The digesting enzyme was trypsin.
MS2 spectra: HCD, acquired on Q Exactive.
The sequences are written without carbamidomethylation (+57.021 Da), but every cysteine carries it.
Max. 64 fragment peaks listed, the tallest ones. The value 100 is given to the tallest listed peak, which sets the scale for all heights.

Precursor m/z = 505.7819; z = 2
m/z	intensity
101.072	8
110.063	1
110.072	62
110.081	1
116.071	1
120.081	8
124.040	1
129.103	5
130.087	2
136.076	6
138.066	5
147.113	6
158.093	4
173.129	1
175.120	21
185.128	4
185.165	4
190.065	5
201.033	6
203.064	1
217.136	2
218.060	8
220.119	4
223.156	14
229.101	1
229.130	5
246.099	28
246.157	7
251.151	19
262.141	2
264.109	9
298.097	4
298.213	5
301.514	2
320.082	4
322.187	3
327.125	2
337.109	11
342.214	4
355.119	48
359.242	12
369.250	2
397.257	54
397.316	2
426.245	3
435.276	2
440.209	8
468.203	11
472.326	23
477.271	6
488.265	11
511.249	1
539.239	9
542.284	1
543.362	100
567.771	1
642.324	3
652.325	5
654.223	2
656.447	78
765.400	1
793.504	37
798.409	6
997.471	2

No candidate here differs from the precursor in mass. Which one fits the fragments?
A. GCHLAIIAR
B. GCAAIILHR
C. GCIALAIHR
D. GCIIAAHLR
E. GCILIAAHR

Answer: A

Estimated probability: 99%
Interpreted peaks:
mz,ion
543.36,y5
656.45,y6
110.07,imm H
397.26,y7++
355.12,b3
793.50,y7
472.33,y4
175.12,y1
251.15,int. HL
223.16,int. HL-CO
359.24,y3
468.20,b4
337.11,b3-H2O
539.24,b5
440.21,a4
218.06,b2
246.16,y2
477.27,y8++
190.07,a2
229.13,y2-NH3
298.21,int. LAI
652.33,b6
298.10,int. CH
158.09,y1-NH3
342.21,y3-NH3
185.13,int. LA
322.19,int. HLA
327.13,a3
369.25,int. AIIA
511.25,a5